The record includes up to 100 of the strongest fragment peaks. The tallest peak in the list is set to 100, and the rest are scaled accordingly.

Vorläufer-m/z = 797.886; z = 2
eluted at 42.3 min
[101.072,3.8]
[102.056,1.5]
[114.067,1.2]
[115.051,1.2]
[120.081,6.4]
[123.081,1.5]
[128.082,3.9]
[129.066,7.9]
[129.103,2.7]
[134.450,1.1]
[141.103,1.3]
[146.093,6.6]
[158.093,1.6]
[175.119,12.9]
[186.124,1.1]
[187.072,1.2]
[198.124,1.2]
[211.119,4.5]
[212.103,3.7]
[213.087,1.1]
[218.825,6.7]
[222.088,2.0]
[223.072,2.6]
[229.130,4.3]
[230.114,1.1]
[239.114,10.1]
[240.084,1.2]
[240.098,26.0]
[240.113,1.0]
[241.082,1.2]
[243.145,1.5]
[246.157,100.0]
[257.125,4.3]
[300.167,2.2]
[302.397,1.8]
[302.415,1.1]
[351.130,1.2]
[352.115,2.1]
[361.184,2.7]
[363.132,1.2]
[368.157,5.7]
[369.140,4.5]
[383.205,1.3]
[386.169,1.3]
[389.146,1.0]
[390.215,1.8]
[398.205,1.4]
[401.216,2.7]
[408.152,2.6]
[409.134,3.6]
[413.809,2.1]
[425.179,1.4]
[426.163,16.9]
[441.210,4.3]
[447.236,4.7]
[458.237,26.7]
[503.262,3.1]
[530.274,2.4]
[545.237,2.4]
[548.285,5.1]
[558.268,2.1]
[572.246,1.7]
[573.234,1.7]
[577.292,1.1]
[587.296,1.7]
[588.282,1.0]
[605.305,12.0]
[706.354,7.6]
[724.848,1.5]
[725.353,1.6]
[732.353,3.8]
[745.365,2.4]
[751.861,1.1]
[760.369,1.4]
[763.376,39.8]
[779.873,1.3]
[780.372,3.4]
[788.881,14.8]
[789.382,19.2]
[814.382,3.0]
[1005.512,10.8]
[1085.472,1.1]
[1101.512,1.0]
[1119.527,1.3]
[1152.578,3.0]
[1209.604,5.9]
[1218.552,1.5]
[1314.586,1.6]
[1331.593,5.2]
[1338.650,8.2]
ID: QQEGFK[GG]GTFPDAR (very high)
Mods: a diglycine remnant of ubiquitin on K6
Monoisotopic mass: 1593.7536 Da
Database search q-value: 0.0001
Protein: Non-POU domain-containing octamer-binding protein (NONO, Q15233)
Organism: Homo sapiens
Residues whose order the peaks leave open: none
Annotation: a1+ = 101.07; imm(E) = 102.06; imm(F) = 120.08; y1-NH3+ = 158.09; y1+ = 175.12; internal EG = 187.07; internal PD = 213.09; a2+ = 229.13; b2-H2O+ = 239.11; b2-NH3+ = 240.10; y2+ = 246.16; b2+ = 257.13; internal K[GG]G = 300.17; y3+ = 361.18; b3-H2O+ = 368.16; b3-NH3+ = 369.14; internal K[GG]GT-H2O = 383.21; b3+ = 386.17; internal FK[GG] = 390.22; internal K[GG]GT = 401.22; b4-H2O+ = 425.18; b4-NH3+ = 426.16; y4-NH3+ = 441.21; internal GFK[GG] = 447.24; y4+ = 458.24; y8++ = 503.26; internal FK[GG]GT = 548.29; b5-H2O+ = 572.25; b5-NH3+ = 573.23; y5-H2O+ = 587.30; y5-NH3+ = 588.28; y5+ = 605.31; y6+ = 706.35; y12-H2O++ = 724.85; y12-H2O++ isotope = 725.35; y7-H2O+ = 745.37; y7+ = 763.38; precursor-H2O++ = 788.88; precursor-H2O++ isotope = 789.38; b6-H2O+ = 814.38; y8+ = 1005.51; b9-H2O+ = 1119.53; y9+ = 1152.58; y10+ = 1209.60; b11-H2O+ = 1331.59; y11+ = 1338.65

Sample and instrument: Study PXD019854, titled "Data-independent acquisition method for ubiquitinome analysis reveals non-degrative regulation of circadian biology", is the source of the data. Biological source: Homo sapiens. Sample conditions: strain: U2OS; material: cells; treatment: MG132 (proteasome inhibitor); dose: 10 µM; time: 4 h; medium: DMEM with 10% fetal bovine serum; extract: diGly (K-ε-GG) antibody enrichment; fraction: pool P2. Proteins were digested with trypsin. Instrument: Q Exactive; fragmentation: HCD.